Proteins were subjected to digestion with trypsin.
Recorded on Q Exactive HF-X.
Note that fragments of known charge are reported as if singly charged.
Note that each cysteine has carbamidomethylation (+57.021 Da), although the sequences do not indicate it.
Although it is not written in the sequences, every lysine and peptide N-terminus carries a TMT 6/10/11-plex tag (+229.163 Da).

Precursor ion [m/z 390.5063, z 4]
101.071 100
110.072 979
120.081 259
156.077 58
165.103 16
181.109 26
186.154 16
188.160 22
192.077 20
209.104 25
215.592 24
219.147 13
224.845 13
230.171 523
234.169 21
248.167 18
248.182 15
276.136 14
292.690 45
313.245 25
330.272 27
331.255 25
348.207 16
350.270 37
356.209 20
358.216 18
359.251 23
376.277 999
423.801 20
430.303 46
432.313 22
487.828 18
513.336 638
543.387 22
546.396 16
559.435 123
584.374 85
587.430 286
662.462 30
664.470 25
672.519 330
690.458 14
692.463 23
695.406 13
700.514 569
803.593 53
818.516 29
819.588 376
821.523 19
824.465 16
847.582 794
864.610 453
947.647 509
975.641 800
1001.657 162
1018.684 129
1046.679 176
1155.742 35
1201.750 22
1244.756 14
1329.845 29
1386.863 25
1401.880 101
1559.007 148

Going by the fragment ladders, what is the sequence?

Since the precursor at m/z 390.5063 has charge 4+, its neutral mass is 1557.996 Da.

The y series is read from the C-terminus and starts from water plus a proton (19.018):
y1 376.277: +357.259 = K(+229.16)
y2 513.336: +137.059 = H
y3 584.374: +71.038 = A
Difference between MH+ and the last y ion: 974.63 = an open gap

b ions in order from the N-terminus, measured from a proton (1.007):
b1 587.430: +586.423 = K(+229.16) with the terminal +229.16
b2 700.514: +113.084 = L/I
b3 847.582: +147.068 = F
b4 975.641: +128.059 = Q
b5 1046.679: +71.038 = A
From the last b ion to the whole peptide (MH+ - H2O): 494.31 = a gap (could be H + K(+229.16), in either order)

Record: peptide KIFQAHK, matched; mass 1557.996 Da, calculated. Caveat: nothing in these steps tells L from I.

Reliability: secure
Ions assigned:
  101.071 Imm-Q
  110.072 Imm-H
  120.081 Imm-F
  181.109 int(AH-CO)
  209.104 int(AH)
  230.171 tag ion
  276.136 int(FQ)
  292.690 y(3)(2+)
  348.207 y(4)-NH3(2+)
  359.251 y(1)-NH3
  376.277 y(1)
  513.336 y(2)
  559.435 a(1)
  584.374 y(3)
  587.430 b(1)
  672.519 a(2)
  695.406 y(4)-NH3
  700.514 b(2)
  819.588 a(3)
  847.582 b(3)
  947.647 a(4)
  975.641 b(4)
  1018.684 a(5)
  1046.679 b(5)
  1559.007 precursor